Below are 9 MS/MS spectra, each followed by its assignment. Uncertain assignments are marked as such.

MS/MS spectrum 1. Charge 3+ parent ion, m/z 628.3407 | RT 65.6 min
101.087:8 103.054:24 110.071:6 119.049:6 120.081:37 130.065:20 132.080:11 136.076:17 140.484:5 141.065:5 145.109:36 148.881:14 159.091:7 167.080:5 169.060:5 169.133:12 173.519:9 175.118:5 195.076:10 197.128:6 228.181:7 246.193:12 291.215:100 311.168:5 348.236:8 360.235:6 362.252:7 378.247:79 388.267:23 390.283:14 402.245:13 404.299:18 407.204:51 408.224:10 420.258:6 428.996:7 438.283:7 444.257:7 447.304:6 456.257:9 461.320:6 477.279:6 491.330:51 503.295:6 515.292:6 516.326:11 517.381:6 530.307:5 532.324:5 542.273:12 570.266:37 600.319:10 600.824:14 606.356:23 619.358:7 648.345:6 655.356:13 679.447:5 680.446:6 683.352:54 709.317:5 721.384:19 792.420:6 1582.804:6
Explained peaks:
immonium F 120.081
immonium Y 136.076
whole tag 145.109
PV-CO internal 169.133
PV internal 197.128
y1 291.215
PVN internal 311.168
y2-H2O 360.235
y2 378.247
b2 407.204
PPVN internal 408.224
y3 491.330
a3 542.273
b3 570.266
y10^2 600.319
y10^2 M+1 600.824
y4 606.356
y11-NH3^2 648.345
a4 655.356
b4 683.352
y5 721.384
y6 792.420
Peptide call: (itraq4)-FDYIPPVNADDLSK(itraq4) as its M+1 isotope (prob. 0.85)
Modified residues: an iTRAQ 4-plex tag on the N-terminus and an iTRAQ 4-plex tag on K14
Calculated mass: 1880.9764 Da
Matched intensity: 62%
Bond coverage: 9 of 13
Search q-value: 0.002
Organism: Homo sapiens

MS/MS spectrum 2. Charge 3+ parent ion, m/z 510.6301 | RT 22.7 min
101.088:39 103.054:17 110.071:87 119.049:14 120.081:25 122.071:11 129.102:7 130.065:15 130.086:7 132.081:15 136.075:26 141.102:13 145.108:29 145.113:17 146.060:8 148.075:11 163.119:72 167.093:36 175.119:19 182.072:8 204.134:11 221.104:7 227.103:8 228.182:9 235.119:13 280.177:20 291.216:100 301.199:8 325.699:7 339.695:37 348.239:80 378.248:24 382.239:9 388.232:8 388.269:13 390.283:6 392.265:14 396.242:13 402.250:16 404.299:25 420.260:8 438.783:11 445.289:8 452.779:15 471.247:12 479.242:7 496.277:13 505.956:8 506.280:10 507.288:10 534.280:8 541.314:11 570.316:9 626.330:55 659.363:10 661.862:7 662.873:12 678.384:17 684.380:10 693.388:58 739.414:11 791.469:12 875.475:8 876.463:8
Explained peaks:
immonium H 110.071
immonium Y 136.075
y1 291.216
b4^2 339.695
y2 348.239
b5^2 396.242
b2-H2O 420.260
b6^2 452.779
y4 626.330
b4 678.384
y5 739.414
b5 791.469
Peptide call: (itraq4)-HRPE(me)LIDYGK(itraq4) (prob. 0.50) / (itraq4)-HR(me)PELIDYGK(itraq4) (prob. 0.40)
Same sequence; the site is what is uncertain.
Organism: Homo sapiens

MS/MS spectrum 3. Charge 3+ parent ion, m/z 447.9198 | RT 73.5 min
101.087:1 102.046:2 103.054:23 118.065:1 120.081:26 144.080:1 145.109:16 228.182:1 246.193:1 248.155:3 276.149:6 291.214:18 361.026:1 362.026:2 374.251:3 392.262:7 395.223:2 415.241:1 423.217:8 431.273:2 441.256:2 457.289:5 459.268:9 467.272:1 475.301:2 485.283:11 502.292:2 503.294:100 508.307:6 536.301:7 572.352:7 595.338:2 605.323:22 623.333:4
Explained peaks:
immonium F 120.081
whole tag 145.109
a1 248.155
b1 276.149
y1 291.214
y2-H2O 374.251
y2 392.262
a2 395.223
b2 423.217
y3-H2O 457.289
y3 475.301
a3 508.307
b3 536.301
y4 572.352
a4 595.338
b4-H2O 605.323
b4 623.333
Peptide call: (itraq4)-MFLSFPT(-h2o)TK(itraq4) (prob. 0.80) / (itraq4)-MFLSFPTT(-h2o)K(itraq4) (prob. 0.10)
Same sequence; the site is what is uncertain.

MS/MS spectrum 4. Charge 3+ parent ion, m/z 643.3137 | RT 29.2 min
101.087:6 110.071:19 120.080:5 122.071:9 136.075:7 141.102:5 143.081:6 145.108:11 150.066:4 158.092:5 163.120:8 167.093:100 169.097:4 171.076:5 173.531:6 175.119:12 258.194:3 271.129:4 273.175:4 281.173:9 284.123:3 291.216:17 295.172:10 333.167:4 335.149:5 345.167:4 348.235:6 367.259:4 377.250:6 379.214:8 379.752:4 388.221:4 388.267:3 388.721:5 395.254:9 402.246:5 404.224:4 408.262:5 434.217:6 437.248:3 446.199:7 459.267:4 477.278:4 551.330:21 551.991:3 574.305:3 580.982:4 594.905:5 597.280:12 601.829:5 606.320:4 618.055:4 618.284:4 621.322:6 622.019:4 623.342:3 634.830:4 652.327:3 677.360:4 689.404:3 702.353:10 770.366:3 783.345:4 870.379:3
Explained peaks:
immonium H 110.071
immonium Y 136.075
whole tag 145.108
y1-NH3 158.092
y1 175.119
b1 258.194
PAD internal 284.123
b3^2 295.172
y2 335.149
a2 367.259
b5-H2O^2 379.214
b5^2 388.221
b2 395.254
y3 434.217
y4 597.280
y6 783.345
y7 870.379
Peptide call: (itraq4)-LHH(cam)VSPADSGEYVC(cam)R (prob. 0.70)

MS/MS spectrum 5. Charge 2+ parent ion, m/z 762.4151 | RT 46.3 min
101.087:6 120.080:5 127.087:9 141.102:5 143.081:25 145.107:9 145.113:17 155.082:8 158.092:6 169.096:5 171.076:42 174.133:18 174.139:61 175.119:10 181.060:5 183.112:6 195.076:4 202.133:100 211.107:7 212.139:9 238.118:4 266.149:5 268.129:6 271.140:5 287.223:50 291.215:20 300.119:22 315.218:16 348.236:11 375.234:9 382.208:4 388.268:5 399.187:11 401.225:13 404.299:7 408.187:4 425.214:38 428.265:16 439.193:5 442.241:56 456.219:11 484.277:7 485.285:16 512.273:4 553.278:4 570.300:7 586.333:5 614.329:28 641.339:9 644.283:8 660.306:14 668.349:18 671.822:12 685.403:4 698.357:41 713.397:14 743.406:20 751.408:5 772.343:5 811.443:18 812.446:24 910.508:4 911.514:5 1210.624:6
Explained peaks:
GP-CO internal 127.087
P(ox)G-CO internal 143.081
GP internal 155.082
y1-NH3 158.092
P(ox)G internal 171.076
a1 174.133
y1 175.119
b1 202.133
P(ox)GP internal 268.129
a2 287.223
P(ox)GE internal 300.119
b2 315.218
P(ox)GEV internal 399.187
y4-NH3 425.214
b3 428.265
y4 442.241
b4 485.285
P(ox)GEVL internal 512.273
y5-NH3 553.278
y5 570.300
a5 586.333
b5 614.329
y6 641.339
a6 685.403
y7 698.357
b6 713.397
y8 811.443
y9 910.508
Peptide call: (itraq4)-GLP(ox)GEVLGAQP(ox)GPR (prob. 0.45) / (itraq4)-GLP(ox)GEVLGAQPGP(ox)R (prob. 0.30)
Same sequence; the site is what is uncertain.

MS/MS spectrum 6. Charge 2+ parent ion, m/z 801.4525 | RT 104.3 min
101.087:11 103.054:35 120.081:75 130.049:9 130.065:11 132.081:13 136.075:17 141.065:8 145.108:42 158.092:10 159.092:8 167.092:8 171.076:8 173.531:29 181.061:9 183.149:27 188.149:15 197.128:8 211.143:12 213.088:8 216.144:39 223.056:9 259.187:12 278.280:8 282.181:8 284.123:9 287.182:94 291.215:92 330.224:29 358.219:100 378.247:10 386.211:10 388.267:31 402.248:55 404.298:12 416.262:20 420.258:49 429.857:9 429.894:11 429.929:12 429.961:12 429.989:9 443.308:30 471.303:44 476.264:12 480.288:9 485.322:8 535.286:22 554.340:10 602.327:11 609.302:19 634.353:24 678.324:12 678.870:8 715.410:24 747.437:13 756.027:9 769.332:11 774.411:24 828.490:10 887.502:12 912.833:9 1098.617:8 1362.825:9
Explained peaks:
whole tag 145.108
y1-NH3 158.092
a1 188.149
b1 216.144
a2 259.187
b2 287.182
a3 330.224
b3 358.219
y4 416.262
a4 443.308
b4 471.303
b5-H2O 554.340
y5 602.327
y6 715.410
b7 774.411
y7 828.490
b8 887.502
Peptide call: (itraq4)-AAAITSDILE(cam)ALGR (prob. 0.75)

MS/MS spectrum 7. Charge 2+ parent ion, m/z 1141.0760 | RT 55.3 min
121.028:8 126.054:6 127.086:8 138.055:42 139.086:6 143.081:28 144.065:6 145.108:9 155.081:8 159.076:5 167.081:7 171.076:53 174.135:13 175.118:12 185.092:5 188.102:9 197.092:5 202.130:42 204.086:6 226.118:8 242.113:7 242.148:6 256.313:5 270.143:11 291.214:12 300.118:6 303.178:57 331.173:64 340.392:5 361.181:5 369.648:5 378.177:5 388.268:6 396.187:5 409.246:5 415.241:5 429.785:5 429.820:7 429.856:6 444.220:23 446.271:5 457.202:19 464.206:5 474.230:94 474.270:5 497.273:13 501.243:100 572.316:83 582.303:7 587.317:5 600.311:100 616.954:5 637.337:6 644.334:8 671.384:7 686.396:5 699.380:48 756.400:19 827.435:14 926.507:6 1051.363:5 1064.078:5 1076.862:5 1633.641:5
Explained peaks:
GP-CO internal 127.086
P(ox)G-CO internal 143.081
whole tag 145.108
GP internal 155.081
GT internal 159.076
PS-H2O internal 167.081
P(ox)G internal 171.076
a1 174.135
y1 175.118
PS internal 185.092
b1 202.130
AGP internal 226.118
GPS internal 242.113
P(ox)GV internal 270.143
EP(ox)G internal 300.118
a2 303.178
b2 331.173
y3 361.181
b3 444.220
y4-NH3 457.202
y4 474.230
P(ox)GVVGA internal 497.273
b4 501.243
a5 572.316
b5-H2O 582.303
y5 587.317
b5 600.311
y6 644.334
a6 671.384
b6 699.380
b7 756.400
b8 827.435
b9 926.507
Peptide call: (itraq4)-GEP(ox)GVVGAVGTAGPSGPSGLP(ox)GER (prob. 0.90)
Modified residues: an iTRAQ 4-plex tag on the N-terminus, oxidation on P3 and oxidation on P21
Calculated mass: 2280.1468 Da
Mass error: -4.1 ppm
Matched intensity: 81%
Bond coverage: 14 of 23
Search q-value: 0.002
Organism: Homo sapiens

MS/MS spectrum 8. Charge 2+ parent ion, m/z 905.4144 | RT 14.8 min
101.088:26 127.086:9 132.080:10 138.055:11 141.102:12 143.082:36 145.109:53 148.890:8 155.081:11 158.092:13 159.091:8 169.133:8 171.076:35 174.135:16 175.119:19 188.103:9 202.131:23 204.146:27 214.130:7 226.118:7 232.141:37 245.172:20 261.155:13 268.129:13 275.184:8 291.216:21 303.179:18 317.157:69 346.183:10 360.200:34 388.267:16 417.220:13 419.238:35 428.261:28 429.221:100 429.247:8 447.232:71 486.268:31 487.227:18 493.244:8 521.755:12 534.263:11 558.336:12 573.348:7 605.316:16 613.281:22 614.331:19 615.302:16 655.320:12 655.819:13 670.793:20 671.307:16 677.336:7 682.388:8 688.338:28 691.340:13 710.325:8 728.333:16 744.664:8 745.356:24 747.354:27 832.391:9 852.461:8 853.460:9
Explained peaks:
whole tag 145.109
y1-NH3 158.092
immonium W 159.091
y1 175.119
a1 204.146
b1 232.141
a2 275.184
b2 303.179
y3 346.183
b3 360.200
a4 419.238
b4-H2O 429.221
b4 447.232
y5 534.263
b5-H2O 615.302
y7-NH3 671.307
y7 688.338
y8-NH3 728.333
y8 745.356
b6 747.354
y9 832.391
Peptide call: (itraq4)-SAGSWNSGSSGPGSTGNR (prob. 0.95)
Modified residues: an iTRAQ 4-plex tag on the N-terminus
Calculated mass: 1808.8160 Da
Mass error: -0.9 ppm
Matched intensity: 46%
Bond coverage: 11 of 17
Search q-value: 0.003
Organism: Homo sapiens

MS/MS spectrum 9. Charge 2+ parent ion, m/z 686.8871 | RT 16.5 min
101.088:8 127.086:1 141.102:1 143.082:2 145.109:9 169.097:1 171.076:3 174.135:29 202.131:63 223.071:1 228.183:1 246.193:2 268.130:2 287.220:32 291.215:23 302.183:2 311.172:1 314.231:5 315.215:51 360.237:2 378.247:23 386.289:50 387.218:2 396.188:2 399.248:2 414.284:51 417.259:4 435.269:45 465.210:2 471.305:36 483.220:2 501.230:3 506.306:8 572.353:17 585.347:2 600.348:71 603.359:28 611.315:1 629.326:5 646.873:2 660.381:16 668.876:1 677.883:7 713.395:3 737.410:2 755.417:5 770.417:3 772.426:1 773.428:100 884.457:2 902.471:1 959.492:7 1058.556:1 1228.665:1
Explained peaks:
PA-CO internal 141.102
P(ox)G-CO internal 143.082
whole tag 145.109
PA internal 169.097
P(ox)G internal 171.076
a1 174.135
b1 202.131
P(ox)GP internal 268.130
a2 287.220
y1 291.215
b2 315.215
y2-H2O 360.237
y2 378.247
a3 386.289
y7^2 387.218
P(ox)GPAG internal 396.188
b3 414.284
y3-H2O 417.259
y3 435.269
b4 471.305
P(ox)GPAGS internal 483.220
y4 506.306
a5 572.353
y5-H2O 585.347
b5 600.348
y5 603.359
y6 660.381
parent-H2O^2 677.883
b6 713.395
y7-H2O 755.417
b7 770.417
y7 773.428
y8-H2O 884.457
y8 902.471
y9 959.492
y10 1058.556
Peptide call: (itraq4)-GLVGEP(ox)GPAGSK(itraq4) (prob. 0.90)
Modified residues: an iTRAQ 4-plex tag on the N-terminus, oxidation on P6 and an iTRAQ 4-plex tag on K12
Calculated mass: 1371.7602 Da
Mass error: -0.4 ppm
Matched intensity: 94%
Bond coverage: 11 of 11
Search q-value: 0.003
Organism: Homo sapiens

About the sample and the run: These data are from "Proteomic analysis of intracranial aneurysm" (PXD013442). The sample was taken from Homo sapiens. The study examines the proteomic basis of intracranial aneurysm formation, rupture and subsequent cerebral vasospasm. Pooled brain vessel tissue and serum from three patient subgroups with intracranial aneurysm and a control group without cerebrovascular disorder were compared by iTRAQ labelling, with each run holding all four groups. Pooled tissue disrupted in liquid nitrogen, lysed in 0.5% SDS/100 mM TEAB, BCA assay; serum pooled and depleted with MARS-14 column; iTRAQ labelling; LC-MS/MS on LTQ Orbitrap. Protease for the digest: trypsin. Spectra from LTQ Orbitrap, fragmentation method HCD.